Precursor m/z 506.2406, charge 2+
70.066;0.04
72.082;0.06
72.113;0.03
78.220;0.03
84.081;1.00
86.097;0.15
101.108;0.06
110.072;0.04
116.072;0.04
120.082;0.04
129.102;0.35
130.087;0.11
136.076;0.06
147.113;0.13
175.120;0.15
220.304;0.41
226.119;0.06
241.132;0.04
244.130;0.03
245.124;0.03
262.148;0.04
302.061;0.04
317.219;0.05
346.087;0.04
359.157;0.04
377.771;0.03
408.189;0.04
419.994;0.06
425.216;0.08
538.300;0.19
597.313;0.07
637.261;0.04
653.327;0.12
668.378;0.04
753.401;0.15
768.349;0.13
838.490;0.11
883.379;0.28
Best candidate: KDDDIYSR (confidence 99%)
PTMs: none
Calculated mass: 1010.4669 Da
Share of listed intensity explained: 57%
Backbone bonds with an ion: 7 of 7
Protein's organism: Saccharomyces cerevisiae
Order not fixed by the main ion series: none
What each peak is: 84.081 imm. K-NH3 | 86.097 imm. L/I | 101.108 a_1 | 136.076 imm. Y | 175.120 y_1 | 226.119 b_2-H2O | 244.130 b_2 | 245.124 y_2-NH3 | 262.148 y_2 | 346.087 int DDD | 359.157 b_3 | 408.189 y_3-NH3 | 425.216 y_3 | 538.300 y_4 | 653.327 y_5 | 768.349 y_6 | 883.379 y_7

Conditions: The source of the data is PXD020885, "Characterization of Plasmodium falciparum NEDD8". Sample species: Saccharomyces cerevisiae. Experimental condition: strain: BY4741; material: anti-HA immunoprecipitate of cell lysate; genotype: wild type; treatment: anti-HA immunoprecipitation; medium: YPD; extract: in-gel tryptic digest. Proteins were subjected to digestion with trypsin. Measured on Q Exactive HF (HCD).